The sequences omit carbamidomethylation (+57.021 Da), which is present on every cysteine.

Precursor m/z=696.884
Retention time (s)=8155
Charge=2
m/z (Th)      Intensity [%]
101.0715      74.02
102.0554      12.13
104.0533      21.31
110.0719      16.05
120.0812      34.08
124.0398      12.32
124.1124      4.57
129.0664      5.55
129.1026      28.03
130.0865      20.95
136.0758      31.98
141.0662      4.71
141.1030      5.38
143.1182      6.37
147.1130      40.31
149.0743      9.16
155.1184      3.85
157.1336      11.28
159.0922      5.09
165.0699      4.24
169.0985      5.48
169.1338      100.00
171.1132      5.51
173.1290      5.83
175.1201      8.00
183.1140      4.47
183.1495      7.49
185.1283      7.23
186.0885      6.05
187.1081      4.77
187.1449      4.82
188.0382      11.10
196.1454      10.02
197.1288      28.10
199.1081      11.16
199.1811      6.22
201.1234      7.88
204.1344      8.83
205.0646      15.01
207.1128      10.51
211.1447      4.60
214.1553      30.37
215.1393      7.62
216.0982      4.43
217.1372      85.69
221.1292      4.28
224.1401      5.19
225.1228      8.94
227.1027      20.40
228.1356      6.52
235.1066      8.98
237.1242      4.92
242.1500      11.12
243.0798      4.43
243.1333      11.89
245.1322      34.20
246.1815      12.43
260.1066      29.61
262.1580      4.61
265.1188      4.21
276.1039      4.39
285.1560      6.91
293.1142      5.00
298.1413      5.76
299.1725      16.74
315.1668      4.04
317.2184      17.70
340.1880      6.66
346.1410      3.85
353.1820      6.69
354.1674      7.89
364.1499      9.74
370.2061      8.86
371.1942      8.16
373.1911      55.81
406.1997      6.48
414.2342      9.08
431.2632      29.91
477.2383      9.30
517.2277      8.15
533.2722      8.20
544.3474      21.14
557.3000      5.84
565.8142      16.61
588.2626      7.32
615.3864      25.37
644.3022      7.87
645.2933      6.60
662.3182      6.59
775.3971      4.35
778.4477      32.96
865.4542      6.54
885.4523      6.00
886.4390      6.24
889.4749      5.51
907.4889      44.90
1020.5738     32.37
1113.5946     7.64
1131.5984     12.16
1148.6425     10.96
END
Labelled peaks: 217.1372 (a2), 101.0715 (imm(Q)), 373.1911 (b3), 907.4889 (y8), 147.1130 (y1), 245.1322 (b2), 778.4477 (y7), 1020.5738 (y9), 136.0758 (imm(Y)), 431.2632 (y4), 129.1026 (y1-H2O), 615.3864 (y6), 104.0533 (imm(M)), 544.3474 (y5), 130.0865 (y1-NH3), 317.2184 (y3), 299.1725 (int ALN), 565.8142 (y10-H2O²⁺), 246.1815 (y2), 1131.5984 (y10-NH3), 102.0554 (imm(E)), 1148.6425 (y10), 364.1499 (int EYA), 477.2383 (int IEYA), 414.2342 (y4-NH3), 370.2061 (int ALNA), 371.1942 (int QIE), 285.1560 (int NAV), 353.1820 (int QIE-H2O), 406.1997 (int IEY), 889.4749 (y8-H2O), 346.1410 (int EYA-H2O)
Best match: LMQIEYALNAVK
Conf.: 0.99
Mods: none; Chemical formula: C63H105N15O18S; Calculated monoisotopic mass: 1391.7483 Da; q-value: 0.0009; Observed mass: 1391.753 Da; Residues whose order the peaks leave open: L1-M2

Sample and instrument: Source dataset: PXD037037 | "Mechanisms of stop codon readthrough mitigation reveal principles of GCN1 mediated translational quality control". The study covers Caenorhabditis elegans and Homo sapiens. Peptides were generated by digestion with trypsin. Tandem mass spectra were obtained on Q Exactive HF by means of HCD fragmentation.